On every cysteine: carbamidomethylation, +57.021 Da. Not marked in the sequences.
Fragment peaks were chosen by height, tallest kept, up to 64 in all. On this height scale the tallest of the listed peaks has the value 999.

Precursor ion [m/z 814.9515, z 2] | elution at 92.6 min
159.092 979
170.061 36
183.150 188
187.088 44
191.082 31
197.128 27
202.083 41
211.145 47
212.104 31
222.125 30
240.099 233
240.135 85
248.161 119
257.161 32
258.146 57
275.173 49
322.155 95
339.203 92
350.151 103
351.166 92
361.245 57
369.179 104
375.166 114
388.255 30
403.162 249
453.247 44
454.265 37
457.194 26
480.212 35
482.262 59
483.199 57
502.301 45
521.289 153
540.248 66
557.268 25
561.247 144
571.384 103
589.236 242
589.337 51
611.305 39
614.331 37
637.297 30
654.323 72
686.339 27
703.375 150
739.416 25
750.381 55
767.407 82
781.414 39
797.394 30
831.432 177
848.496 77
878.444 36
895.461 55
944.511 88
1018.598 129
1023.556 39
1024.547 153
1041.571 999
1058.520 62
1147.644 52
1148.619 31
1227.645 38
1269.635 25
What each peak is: 248.161 is y2, 361.245 is y3, 571.384 is y5, 848.496 is y7, 1018.598 is y9, 1147.644 is y10, 240.135 is b2, 369.179 is b3, 482.262 is b4, 611.305 is b5, 781.414 is b7, 1058.520 is b9, 222.125 is b2-H2O, 351.166 is b3-H2O, 454.265 is a4
Interpretation: [Gln->pyro-Glu]-QKELEGIYNPIITK, probability 99%
PTMs: cyclisation to pyroglutamate on the N-terminus | Formula: C75H121N17O23 | Calculated monoisotopic mass: 1627.8821 Da | Precursor error: +3.9 ppm | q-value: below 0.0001 | Source protein: Heat shock 70 kDa protein cognate 4 (BmHSC70-4, Q8N0P2) | Location: 596-609 | Organism: Bombyx mori | Measured neutral mass: 1627.888 Da | Order taken from the database: Q1-K2, G6-I7, Y8-N9, P10-I11, T13-K14

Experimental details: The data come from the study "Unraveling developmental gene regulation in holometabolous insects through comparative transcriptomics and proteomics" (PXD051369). Organism(s): Bombyx mori. Recorded for this sample: material: whole animal; time: pupa, day 3 post-pupation; stage: pupa. Enzyme: trypsin. Instrument: Orbitrap Exploris 480; fragmentation: HCD.